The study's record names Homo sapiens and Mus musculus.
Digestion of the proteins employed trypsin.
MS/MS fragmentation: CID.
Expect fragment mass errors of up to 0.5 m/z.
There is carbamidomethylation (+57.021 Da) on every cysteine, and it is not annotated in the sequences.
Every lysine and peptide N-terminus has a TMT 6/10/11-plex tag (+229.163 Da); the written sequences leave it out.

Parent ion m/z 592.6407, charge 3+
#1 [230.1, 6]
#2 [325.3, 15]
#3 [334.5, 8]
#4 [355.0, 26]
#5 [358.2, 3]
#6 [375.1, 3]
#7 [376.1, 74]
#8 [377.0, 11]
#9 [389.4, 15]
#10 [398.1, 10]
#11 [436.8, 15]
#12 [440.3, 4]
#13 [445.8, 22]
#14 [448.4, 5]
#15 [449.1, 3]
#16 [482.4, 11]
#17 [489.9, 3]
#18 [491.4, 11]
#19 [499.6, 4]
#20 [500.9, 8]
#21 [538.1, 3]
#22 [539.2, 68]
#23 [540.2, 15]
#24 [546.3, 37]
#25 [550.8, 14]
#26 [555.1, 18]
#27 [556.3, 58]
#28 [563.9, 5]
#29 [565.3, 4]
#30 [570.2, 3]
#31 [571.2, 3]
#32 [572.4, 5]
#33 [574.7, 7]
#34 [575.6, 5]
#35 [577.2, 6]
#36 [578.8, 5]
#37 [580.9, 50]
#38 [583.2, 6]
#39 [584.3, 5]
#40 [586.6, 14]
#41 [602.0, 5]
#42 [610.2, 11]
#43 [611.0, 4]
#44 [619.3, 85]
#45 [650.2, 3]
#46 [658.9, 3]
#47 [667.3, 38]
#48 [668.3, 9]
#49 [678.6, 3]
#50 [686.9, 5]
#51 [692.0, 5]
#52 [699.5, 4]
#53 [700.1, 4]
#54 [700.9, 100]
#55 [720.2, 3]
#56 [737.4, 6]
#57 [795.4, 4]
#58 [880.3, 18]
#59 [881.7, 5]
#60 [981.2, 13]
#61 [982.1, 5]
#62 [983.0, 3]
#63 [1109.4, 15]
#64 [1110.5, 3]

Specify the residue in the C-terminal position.
The residue is lysine (K).

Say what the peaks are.
376.1 is y(1)+, 539.2 is y(2)+, 667.3 is y(3)+, 795.4 is y(4)+, 398.1 is y(4)++, 720.2 is b(4)+, 880.3 is b(5)+, 981.2 is b(6)+, 491.4 is b(6)++, 1109.4 is b(7)+, 555.1 is b(7)++, 619.3 is b(8)++, 700.9 is b(9)++, 358.2 is y(1)-H2O+, 650.2 is y(3)-NH3+, 482.4 is b(6)-H2O++, 546.3 is b(7)-H2O++, 610.2 is b(8)-H2O++, 377.0 is y(1)+ iso1, 540.2 is y(2)+ iso1, 668.3 is y(3)+ iso1, 982.1 is b(6)+ iso1, 1110.5 is b(7)+ iso1

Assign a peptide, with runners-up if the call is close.
* LFDDCTQQYK (confidence 99%)

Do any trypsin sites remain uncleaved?
Missed cleavages: none.

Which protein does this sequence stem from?
Serine/threonine-protein phosphatase 2A 56 kDa regulatory subunit delta isoform (PPP2R5D, Q14738, Homo sapiens), residues 480 to 489 (not unique: other genes encoding it, 1).

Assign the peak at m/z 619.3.
Assignment for m/z 619.3: b(8)++, i.e. the first 8 residues (LFDDCTQQ), charge 2+.